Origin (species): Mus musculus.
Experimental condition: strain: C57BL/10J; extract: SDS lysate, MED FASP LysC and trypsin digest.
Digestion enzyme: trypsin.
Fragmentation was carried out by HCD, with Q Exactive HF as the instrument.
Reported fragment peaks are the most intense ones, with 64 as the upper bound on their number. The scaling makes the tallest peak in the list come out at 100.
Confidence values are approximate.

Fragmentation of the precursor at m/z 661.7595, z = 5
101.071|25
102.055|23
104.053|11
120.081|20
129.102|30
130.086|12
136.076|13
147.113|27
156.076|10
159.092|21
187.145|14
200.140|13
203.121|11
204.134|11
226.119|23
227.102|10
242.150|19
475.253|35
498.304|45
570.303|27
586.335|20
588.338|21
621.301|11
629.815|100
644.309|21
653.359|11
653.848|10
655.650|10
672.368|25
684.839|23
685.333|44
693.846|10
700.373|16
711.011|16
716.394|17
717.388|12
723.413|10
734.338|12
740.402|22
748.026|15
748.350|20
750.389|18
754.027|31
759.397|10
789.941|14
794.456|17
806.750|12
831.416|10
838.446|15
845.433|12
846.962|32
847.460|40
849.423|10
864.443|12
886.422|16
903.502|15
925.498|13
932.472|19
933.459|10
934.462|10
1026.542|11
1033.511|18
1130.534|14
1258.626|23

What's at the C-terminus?
Residue: lysine (K).

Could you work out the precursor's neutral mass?
3303.761 Da, from (m/z − 1.00728) × 5.

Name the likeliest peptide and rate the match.
1. VREIPQAMTKPEVVNILQPQTTMNPDRAK: 99%

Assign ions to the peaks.
147.113 y(1), 586.335 y(5), 700.373 y(6), 831.416 y(7), 932.472 y(8), 1033.511 y(9), 1258.626 y(11), 629.815 y(11)²⁺, 693.846 y(12)²⁺, 750.389 y(13)²⁺, 498.304 b(4), 723.413 b(6), 794.456 b(7), 925.498 b(8), 1026.542 b(9), 740.402 b(13)²⁺, 789.941 b(14)²⁺, 846.962 b(15)²⁺, 903.502 b(16)²⁺, 129.102 y(1)-H2O, 130.086 y(1)-NH3, 200.140 y(2)-H2O, 621.301 y(11)-NH3²⁺, 684.839 y(12)-H2O²⁺, 685.333 y(12)-NH3²⁺, 120.081 b(2)-NH3²⁺, 838.446 b(15)-NH3²⁺, 226.119 int PQ, 227.102 int PE, 242.150 int LQ, 101.071 immonium Q, 102.055 immonium E, 104.053 immonium M, 847.460 b(15)²⁺ iso1

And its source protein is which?
RNA-binding protein Nova-2 (Nova2, A0A1W2P872), residues 103 to 131.